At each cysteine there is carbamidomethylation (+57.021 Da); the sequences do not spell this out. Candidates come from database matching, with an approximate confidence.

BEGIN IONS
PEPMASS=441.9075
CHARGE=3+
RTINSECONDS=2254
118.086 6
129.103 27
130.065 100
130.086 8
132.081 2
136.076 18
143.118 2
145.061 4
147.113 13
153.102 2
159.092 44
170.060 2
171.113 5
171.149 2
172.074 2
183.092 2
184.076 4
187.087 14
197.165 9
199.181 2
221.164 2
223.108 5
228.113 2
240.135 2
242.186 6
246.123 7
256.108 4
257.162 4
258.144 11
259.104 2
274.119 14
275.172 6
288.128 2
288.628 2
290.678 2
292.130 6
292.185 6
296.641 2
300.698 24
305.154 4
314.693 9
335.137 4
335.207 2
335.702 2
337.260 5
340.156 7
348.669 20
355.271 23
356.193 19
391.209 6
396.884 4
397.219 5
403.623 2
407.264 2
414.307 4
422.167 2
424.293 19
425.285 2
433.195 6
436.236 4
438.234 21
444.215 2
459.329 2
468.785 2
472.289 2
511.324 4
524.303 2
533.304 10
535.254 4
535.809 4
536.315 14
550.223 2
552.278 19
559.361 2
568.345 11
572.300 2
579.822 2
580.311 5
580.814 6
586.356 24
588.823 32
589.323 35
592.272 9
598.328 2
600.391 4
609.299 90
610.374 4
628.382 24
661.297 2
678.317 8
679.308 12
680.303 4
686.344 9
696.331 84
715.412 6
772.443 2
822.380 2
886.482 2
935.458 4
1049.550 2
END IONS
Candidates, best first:
1) KLISWSGNYQK: 99%
Modifications: none; Calculated monoisotopic mass: 1322.6983 Da; Error: +1.8 ppm; Organism: Homo sapiens; Observed mass: 1322.701 Da; Stretches of unproven order: K1-L2, S4-W5
Fragment assignments:
ion	m/z
y1-H2O	129.103
y1-NH3	130.086
Y immonium	136.076
int. SG	145.061
y1	147.113
W immonium	159.092
b2	242.186
int. SW-CO	246.123
int. SW-H2O	256.108
y2-H2O	257.162
y2-NH3	258.144
int. SGN	259.104
int. SW	274.119
y2	275.172
int. YQ	292.130
y5-NH3++	296.641
y5++	305.154
b5++	314.693
int. GNY	335.137
b3-H2O	337.260
y6-NH3++	340.156
y6++	348.669
b3	355.271
int. SGNY	422.167
b4-H2O	424.293
y7-NH3++	433.195
prec-NH3+++	436.236
y3	438.234
y4-NH3	535.254
y4	552.278
y5-NH3	592.272
a5	600.391
y5	609.299
b5-H2O	610.374
b5	628.382
y6-H2O	678.317
y6-NH3	679.308
y6	696.331
b6	715.412
b7	772.443
b8	886.482
b9	1049.550

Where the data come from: organism=Homo sapiens. Peptides were produced with trypsin as the protease. Peptide fragmentation: HCD.